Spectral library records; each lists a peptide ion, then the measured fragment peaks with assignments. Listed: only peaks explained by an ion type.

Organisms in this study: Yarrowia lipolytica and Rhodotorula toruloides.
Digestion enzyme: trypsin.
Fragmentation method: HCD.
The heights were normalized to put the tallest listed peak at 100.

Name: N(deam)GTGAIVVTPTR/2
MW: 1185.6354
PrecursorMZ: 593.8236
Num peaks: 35
159.076 2 internal-GT
173.055 2 b2
175.118 3 y1
212.102 2 internal-TGA-H2O
230.113 3 internal-TGA
242.149 2 internal-GAI
246.107 3 a3
256.092 3 b3-H2O
274.102 4 b3
287.134 3 internal-GTGA
313.113 9 b4-H2O
331.124 4 b4
341.218 2 internal-GAIV
343.199 1 internal-TGAI
356.194 2 y3-NH3
373.218 14 y3
374.166 3 a5
384.150 21 b5-H2O
402.161 26 b5
474.266 32 y4
487.250 6 a6
497.234 15 b6-H2O
498.793 3 y10-H2O++
515.245 12 b6
573.334 53 y5
584.817 5 prec-H2O++
586.320 2 a7
596.303 7 b7-H2O
614.312 6 b7
672.402 100 y6
695.370 3 b8-H2O
713.380 2 b8
785.485 67 y7
856.522 16 y8
913.543 29 y9
Assignment confidence: 99%

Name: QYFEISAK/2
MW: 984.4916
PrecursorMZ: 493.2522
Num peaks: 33
120.080 32 imm. F
129.101 7 y1-H2O
130.085 5 y1-NH3
136.074 5 imm. Y
147.112 11 y1
200.138 1 y2-H2O
218.149 8 y2
249.122 4 internal-FE-CO
264.133 10 a2
274.117 8 b2-H2O
275.101 3 b2-NH3
277.117 14 internal-FE
292.128 2 b2
305.181 27 y3
338.686 3 y6-H2O++
347.691 8 y6++
390.201 1 internal-FEI
400.254 1 y4-H2O
418.265 24 y4
421.185 2 b3-H2O
422.170 8 b3-NH3
484.246 100 prec-H2O++
529.297 5 y5-H2O
547.307 24 y5
550.229 8 b4-H2O
551.213 5 b4-NH3
663.312 4 b5-H2O
676.365 2 y6-H2O
694.376 38 y6
750.344 4 b6-H2O
821.381 3 b7-H2O
839.394 1 b7
857.438 6 y7
Assignment confidence: 99%

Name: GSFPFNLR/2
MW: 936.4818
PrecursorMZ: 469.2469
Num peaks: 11
120.080 73 imm. F
175.118 3 y1
217.133 6 internal-FP-CO
245.129 4 internal-FP
274.118 8 b3-H2O
323.686 71 y5++
397.220 14 y6++
402.246 6 y3
549.314 23 y4
646.365 100 y5
793.433 9 y6
Assignment confidence: 99%